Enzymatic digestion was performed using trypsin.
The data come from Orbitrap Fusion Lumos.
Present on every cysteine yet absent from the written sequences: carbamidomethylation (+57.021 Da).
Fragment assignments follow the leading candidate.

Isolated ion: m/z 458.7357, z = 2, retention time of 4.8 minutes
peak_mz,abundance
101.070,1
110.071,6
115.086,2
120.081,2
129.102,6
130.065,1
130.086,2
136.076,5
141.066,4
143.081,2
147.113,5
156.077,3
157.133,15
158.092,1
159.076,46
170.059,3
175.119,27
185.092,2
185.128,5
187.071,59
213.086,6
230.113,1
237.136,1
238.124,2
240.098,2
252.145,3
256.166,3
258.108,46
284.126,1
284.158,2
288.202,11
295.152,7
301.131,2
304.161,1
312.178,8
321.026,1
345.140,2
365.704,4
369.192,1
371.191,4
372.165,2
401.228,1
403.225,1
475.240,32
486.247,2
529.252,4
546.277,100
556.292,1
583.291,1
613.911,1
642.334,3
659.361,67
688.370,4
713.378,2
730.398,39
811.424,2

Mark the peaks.
175.119: y1 +R; 312.178: y2 +H; 475.240: y3 +Y; 546.277: y4 +A; 659.361: y5 +L; 730.398: y6 +A; 365.704: y6^2; 187.071: b2 +DA; 258.108: b3 +A; 371.191: b4 +L; 158.092: y1-NH3; 295.152: y2-NH3; 529.252: y4-NH3; 642.334: y5-NH3; 713.378: y6-NH3; 240.098: b3-H2O; 159.076: a2; 230.113: a3; 115.086: int. AA-CO; 143.081: int. AA; 157.133: int. AL-CO; 185.128: int. AL; 256.166: int. AAL; 301.131: int. YH; 372.165: int. AYH; 110.071: imm(H); 136.076: imm(Y)

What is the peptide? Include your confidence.
DAALAYHR (prob. 99%)

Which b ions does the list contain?
b2, b3 and b4.

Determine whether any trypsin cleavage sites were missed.
Count: 0.

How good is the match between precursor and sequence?
Calculation gives m/z 458.7354, hence an error of +0.6 ppm.